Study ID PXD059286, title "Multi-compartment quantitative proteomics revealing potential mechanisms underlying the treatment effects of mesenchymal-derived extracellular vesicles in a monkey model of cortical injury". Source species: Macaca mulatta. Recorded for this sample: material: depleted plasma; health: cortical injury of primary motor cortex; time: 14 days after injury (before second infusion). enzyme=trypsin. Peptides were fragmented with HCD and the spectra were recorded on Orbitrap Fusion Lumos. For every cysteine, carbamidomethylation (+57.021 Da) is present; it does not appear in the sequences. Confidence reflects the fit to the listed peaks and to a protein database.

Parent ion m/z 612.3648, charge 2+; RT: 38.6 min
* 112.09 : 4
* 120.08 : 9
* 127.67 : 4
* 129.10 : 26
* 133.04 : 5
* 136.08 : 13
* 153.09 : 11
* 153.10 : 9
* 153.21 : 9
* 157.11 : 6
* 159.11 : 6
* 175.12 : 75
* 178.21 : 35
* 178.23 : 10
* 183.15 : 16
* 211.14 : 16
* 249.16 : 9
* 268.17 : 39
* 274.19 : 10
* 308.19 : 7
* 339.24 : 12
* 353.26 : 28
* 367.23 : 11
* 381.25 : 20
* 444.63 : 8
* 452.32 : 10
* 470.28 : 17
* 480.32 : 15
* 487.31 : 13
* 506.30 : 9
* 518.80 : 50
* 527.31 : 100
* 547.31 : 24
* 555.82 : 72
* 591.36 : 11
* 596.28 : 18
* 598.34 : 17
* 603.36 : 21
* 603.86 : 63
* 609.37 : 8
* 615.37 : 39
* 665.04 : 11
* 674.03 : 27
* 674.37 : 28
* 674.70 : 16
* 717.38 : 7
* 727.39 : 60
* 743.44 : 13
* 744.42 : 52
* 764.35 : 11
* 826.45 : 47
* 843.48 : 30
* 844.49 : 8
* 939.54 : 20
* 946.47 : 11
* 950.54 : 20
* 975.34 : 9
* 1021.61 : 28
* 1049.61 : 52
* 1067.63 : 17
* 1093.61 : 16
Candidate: LGPLVEQGRVR (0.99)
Calculated monoisotopic mass: 1222.7146 Da
Mass error: +0.4 ppm
Bonds covered: 9 of 10
Protein: Apolipoprotein E (APOE, Q28502)
Species: Macaca mulatta
Observed mass: 1222.715 Da
Order not shown by the fragments: G8-R9
What each peak is: 112.09 (imm(R-NH3)); 157.11 (y1-H2O); 175.12 (y1); 183.15 (PL-CO internal); 211.14 (PL internal); 268.17 (b3); 274.19 (y2); 308.19 (y5^2); 353.26 (a4); 367.23 (GPLV internal); 381.25 (b4); 452.32 (a5); 470.28 (y4-NH3); 480.32 (b5); 487.31 (y4); 518.80 (y9-NH3^2); 527.31 (y9^2); 547.31 (y10-NH3^2); 555.82 (y10^2); 591.36 (b6-H2O); 598.34 (y5-NH3); 603.36 (precursor-H2O^2); 603.86 (precursor-NH3^2); 609.37 (b6); 615.37 (y5); 727.39 (y6-NH3); 744.42 (y6); 826.45 (y7-NH3); 843.48 (y7); 939.54 (y8-NH3); 950.54 (b9); 1021.61 (a10); 1049.61 (b10); 1093.61 (y10-NH3)